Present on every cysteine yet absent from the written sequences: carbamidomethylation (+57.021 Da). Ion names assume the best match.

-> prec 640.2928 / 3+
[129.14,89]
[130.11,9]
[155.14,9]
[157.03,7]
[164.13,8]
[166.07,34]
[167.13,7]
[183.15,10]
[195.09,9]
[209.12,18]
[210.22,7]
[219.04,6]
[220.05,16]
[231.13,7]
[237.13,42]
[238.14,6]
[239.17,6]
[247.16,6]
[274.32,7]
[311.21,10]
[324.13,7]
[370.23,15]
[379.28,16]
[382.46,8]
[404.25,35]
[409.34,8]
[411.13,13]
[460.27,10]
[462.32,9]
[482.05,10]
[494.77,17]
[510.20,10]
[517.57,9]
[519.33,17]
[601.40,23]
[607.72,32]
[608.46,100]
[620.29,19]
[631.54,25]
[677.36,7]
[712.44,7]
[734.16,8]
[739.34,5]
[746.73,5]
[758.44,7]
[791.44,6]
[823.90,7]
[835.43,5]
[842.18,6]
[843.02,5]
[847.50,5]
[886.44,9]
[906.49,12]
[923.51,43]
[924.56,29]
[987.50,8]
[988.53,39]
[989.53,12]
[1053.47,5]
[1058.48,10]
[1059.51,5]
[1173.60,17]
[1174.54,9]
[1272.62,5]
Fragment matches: {"157.03": "y1-H2O", "209.12": "a2", "219.04": "b2-H2O", "237.13": "b2", "379.28": "y7(2+)", "404.25": "y4", "510.20": "b5", "517.57": "b10(2+)", "519.33": "y5", "607.72": "y17(3+)", "620.29": "y6", "734.16": "y14(2+)", "739.34": "y7-H2O", "758.44": "b14(2+)", "791.44": "y15(2+)", "842.18": "y16(2+)", "886.44": "y8", "987.50": "y9", "1058.48": "y10", "1059.51": "y10 M+1", "1173.60": "y11", "1174.54": "y11 M+1", "1272.62": "y12"}
Call: VHTDGHVDATEHTDAGTR
Posterior probability: 0.99
Modified residues: none
Monoisotopic mass: 1917.8565 Da
Bonds covered: 14 of 17
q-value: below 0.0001
Measured neutral mass: 1917.857 Da
Order taken from the database: A15-R18

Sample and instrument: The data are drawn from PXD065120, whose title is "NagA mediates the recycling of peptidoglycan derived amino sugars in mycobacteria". Taxon: Mycolicibacterium smegmatis. The sample: material: whole cells; medium: Middlebrook 7H9; time: mid-exponential phase (OD600 0.8); genotype: nagA deletion mutant. Peptides were generated by digestion with trypsin. The peptides were measured on Orbitrap Fusion. The fragment scans are low resolution (about ±0.5 m/z).